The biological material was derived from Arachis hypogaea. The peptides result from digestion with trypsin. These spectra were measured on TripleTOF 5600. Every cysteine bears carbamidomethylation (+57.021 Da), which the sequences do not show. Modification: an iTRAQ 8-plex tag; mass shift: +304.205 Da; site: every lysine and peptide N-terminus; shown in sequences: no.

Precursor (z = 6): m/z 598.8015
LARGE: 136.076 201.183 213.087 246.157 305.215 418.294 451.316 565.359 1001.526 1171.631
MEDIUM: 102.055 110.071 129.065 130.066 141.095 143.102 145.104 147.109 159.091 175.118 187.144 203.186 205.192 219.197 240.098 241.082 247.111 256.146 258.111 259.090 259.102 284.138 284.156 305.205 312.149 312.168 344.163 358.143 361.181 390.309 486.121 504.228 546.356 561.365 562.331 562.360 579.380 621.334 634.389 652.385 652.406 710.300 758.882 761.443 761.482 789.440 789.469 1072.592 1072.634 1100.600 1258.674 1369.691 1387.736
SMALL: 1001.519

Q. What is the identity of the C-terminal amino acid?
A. K = lysine.

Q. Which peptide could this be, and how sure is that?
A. IFSHPDVASEEPWYGIEQEYTLLQK (prob. 99%)

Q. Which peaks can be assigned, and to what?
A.
- 418.294: b1
- 136.076: immonium Y
- 1001.526: b6
- 451.316: y1
- 213.087: int(PD)
- 1171.631: b8
- 565.359: b2
- 305.215: cleaved tag
- 259.090: int(EE)
- 256.146: int(PW-CO)
- 1100.600: b7
- 634.389: b3-H2O
- 110.071: immonium H
- 562.360: y2-NH3
- 159.091: immonium W
- 241.082: int(EE-H2O)
- 789.469: b4
- 284.138: int(PW)
- 579.380: y2
- 102.055: immonium E
- 1387.736: b10
- 390.309: a1
- 652.406: b3
- 758.882: b11++
- 561.365: y2-H2O
- 1258.674: b9
- 1369.691: b10-H2O